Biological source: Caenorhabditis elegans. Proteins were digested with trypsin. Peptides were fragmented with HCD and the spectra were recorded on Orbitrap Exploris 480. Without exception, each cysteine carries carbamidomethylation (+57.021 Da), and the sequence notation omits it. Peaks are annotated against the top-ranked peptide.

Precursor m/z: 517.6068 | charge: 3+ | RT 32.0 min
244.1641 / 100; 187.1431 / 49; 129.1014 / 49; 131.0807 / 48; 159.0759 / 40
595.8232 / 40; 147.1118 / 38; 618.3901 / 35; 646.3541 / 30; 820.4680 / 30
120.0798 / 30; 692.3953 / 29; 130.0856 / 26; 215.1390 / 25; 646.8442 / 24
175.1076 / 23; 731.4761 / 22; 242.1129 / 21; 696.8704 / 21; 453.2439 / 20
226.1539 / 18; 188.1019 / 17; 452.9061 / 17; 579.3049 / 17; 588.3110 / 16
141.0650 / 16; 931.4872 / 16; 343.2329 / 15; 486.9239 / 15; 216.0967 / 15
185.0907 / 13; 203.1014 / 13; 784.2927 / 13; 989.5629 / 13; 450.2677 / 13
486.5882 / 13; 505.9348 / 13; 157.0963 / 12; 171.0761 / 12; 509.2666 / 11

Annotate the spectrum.
- 147.1118: y1 +K
- 244.1641: y2 +P
- 343.2329: y3 +V
- 618.3901: y5 +FK
- 731.4761: y6 +I
- 989.5629: y8 +EE
- 595.8232: y10++ +SN
- 646.3541: y11++ +T
- 696.8704: y12++ +T
- 159.0759: b2 +GT
- 129.1014: y1-H2O
- 130.0856: y1-NH3
- 226.1539: y2-H2O
- 141.0650: b2-H2O
- 242.1129: b3-H2O
- 131.0807: a2
- 175.1076: int(TT-CO)
- 185.0907: int(TT-H2O)
- 203.1014: int(TT)
- 120.0798: F immonium

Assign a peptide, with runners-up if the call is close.
  GTTTSNEEIFKVPK	0.99

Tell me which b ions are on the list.
b2.

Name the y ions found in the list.
y1, y2, y3, y5, y6, y8, y10, y11 and y12.

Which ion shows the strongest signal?
That's y2 at m/z 244.1641, in other words the last 2 residues (PK), charge 1+.

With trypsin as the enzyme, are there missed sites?
Missed cleavage count: 1; located after K11.